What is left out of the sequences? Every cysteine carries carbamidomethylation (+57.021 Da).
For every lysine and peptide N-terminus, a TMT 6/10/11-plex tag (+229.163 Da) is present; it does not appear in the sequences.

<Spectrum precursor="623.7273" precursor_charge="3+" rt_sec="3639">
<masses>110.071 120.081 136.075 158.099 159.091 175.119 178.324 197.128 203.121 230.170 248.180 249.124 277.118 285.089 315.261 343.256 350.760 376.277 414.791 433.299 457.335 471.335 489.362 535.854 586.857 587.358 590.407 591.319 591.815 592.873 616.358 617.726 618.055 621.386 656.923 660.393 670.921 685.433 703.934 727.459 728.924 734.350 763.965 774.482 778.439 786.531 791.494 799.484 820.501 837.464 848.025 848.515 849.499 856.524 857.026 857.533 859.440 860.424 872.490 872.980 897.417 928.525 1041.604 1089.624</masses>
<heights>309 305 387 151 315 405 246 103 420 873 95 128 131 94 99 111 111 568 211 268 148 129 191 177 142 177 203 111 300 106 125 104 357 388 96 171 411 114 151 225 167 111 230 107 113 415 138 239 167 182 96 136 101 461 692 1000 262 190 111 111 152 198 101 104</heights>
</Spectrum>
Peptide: IKQLENGVLQIR (confidence 99%)
Bonds covered: 11 of 11
Residues the ladder does not order: none
Peaks accounted for:
175.119 → y1
230.170 → cleaved tag
315.261 → a1
343.256 → b1
350.760 → b2²⁺
414.791 → b3²⁺
471.335 → b4²⁺
535.854 → b5²⁺
592.873 → b6²⁺
617.726 → p-H2O³⁺
618.055 → p-NH3³⁺
621.386 → b7²⁺
670.921 → b8²⁺
685.433 → y6
727.459 → b9²⁺
763.965 → y11²⁺
791.494 → b10²⁺
799.484 → y7
848.025 → b11²⁺
928.525 → y8
1041.604 → y9

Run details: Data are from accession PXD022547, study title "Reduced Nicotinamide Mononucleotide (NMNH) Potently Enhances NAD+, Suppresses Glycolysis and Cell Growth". The sample originates from Homo sapiens. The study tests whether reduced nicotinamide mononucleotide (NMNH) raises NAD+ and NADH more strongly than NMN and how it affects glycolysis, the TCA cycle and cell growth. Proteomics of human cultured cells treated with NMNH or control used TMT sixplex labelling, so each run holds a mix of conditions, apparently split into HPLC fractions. Conditions of this sample: material: cultured cells. The sample was digested using trypsin. Acquired on Orbitrap Fusion Lumos with HCD.